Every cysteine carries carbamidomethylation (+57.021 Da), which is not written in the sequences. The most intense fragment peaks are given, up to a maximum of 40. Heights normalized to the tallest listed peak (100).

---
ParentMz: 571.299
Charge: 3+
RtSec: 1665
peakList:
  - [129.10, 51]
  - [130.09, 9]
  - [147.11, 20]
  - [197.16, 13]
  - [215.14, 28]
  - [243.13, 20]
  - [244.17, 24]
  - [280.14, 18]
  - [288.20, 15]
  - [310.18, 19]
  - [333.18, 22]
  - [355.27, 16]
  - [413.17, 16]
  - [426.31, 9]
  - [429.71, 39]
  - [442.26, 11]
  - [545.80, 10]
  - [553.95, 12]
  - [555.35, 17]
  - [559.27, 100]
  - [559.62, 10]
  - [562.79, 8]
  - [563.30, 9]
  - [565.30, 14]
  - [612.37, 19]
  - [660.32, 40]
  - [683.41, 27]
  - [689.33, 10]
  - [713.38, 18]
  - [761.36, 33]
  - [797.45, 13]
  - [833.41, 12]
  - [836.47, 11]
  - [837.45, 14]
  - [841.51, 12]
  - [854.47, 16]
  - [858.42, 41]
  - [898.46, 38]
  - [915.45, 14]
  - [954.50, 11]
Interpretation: KIIAEGANGPTTPEADK
Probability correct: 0.99
Could also be: none in contention
PTMs: none; Elemental formula: C73H122N20O27; Backbone bonds with an ion: 12 of 16; Measured neutral mass: 1710.875 Da; Order not fixed by the main ion series: K1-I3, P13-E14, A15-D16
Fragment ions:
y1-H2O+: 129.10
y1-NH3+: 130.09
y1+: 147.11
y5++: 280.14
y3+: 333.18
b3+: 355.27
internal-PEAD: 413.17
b4+: 426.31
y8++: 429.71
b5+: 555.35
y5+: 559.27
prec-H2O+++: 565.30
b6+: 612.37
y6+: 660.32
b7+: 683.41
y7+: 761.36
b8+: 797.45
b9-H2O+: 836.47
b9-NH3+: 837.45
b9+: 854.47
y8+: 858.42
y9+: 915.45

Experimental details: The sample comes from Homo sapiens. Fragmentation mode: HCD.